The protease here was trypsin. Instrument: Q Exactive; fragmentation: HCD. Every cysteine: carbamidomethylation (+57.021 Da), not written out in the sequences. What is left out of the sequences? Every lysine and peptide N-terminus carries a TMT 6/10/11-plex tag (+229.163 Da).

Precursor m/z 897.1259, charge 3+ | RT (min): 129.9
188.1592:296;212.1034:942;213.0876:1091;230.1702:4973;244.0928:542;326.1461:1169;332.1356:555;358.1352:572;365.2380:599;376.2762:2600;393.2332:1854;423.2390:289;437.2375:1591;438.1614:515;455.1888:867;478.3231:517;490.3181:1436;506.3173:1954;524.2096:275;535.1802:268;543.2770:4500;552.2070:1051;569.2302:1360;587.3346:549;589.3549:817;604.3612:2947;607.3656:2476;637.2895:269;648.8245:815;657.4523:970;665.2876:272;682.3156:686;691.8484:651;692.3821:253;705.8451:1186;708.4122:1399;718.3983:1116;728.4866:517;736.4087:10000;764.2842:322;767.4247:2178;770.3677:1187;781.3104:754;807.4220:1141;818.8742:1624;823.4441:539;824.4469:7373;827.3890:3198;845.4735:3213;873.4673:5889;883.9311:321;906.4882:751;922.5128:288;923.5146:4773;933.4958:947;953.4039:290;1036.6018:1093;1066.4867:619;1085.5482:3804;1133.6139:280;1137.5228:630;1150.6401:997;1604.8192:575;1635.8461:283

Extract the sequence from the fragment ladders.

A neutral mass of 2688.356 Da follows from the precursor at m/z 897.1259 with charge 3+.

For the y series, read from the C-terminus and start from water plus a proton (19.018):
y1 376.2762: +357.2584 = K(+229.16)
y2 490.3181: +114.0419 = N
y3 604.3612: +114.0431 = N
y4 767.4247: +163.0635 = Y
y5 824.4469: +57.0222 = G
y6 923.5146: +99.0677 = V
y7 1036.6018: +113.0872 = L/I
y8 1150.6401: +114.0383 = N
y? 1604.8192: +454.1791 = a gap that this step does not resolve
Last y ion to MH+: 1084.54 = a gap that this step does not resolve

b ladder, read from the N-terminal end, beginning with a proton (1.007):
b1 393.2332: +392.2259 = Y with the terminal +229.16
b2 506.3173: +113.0841 = L/I
b3 607.3656: +101.0483 = T
b4 736.4087: +129.0431 = E
b5 873.4673: +137.0586 = H
b7 1085.5482: +212.0809 = a gap that may be D + P (this step gives no order)

These singly charged ions give only part of the sequence: YLTEH{212.0809}{454.1791}NLVGYNNK. L = Leu or Ile.

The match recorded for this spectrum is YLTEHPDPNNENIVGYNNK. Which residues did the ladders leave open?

212.0809 Da is PD, whose residues add up to 212.080.
454.1791 Da is PNNE, whose residues add up to 454.181.
Whole peptide: calculated 2688.355 Da, measured 2688.356.

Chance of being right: 99%
Peak labels: 376.28 -> y1, 490.32 -> y2, 604.36 -> y3, 767.42 -> y4, 824.45 -> y5, 923.51 -> y6, 1036.60 -> y7, 1150.64 -> y8, 1604.82 -> y12, 393.23 -> b1, 506.32 -> b2, 607.37 -> b3, 736.41 -> b4, 873.47 -> b5, 437.24 -> b5^2, 1085.55 -> b7, 543.28 -> b7^2, 648.82 -> b9^2, 705.85 -> b10^2, 770.37 -> b11^2, 827.39 -> b12^2, 883.93 -> b13^2, 587.33 -> y3-17, 807.42 -> y5-17, 906.49 -> y6-17, 1133.61 -> y8-17, 589.35 -> b3-18, 718.40 -> b4-18, 818.87 -> b12-17^2, 365.24 -> a1, 478.32 -> a2, 708.41 -> a4, 845.47 -> a5, 212.10 -> int. PN, 213.09 -> int. PD, 244.09 -> int. NE, 326.15 -> int. PNN, 358.14 -> int. NNE, 455.19 -> int. PNNE, 569.23 -> int. PNNEN, 682.32 -> int. PNNENI, 230.17 -> cleaved tag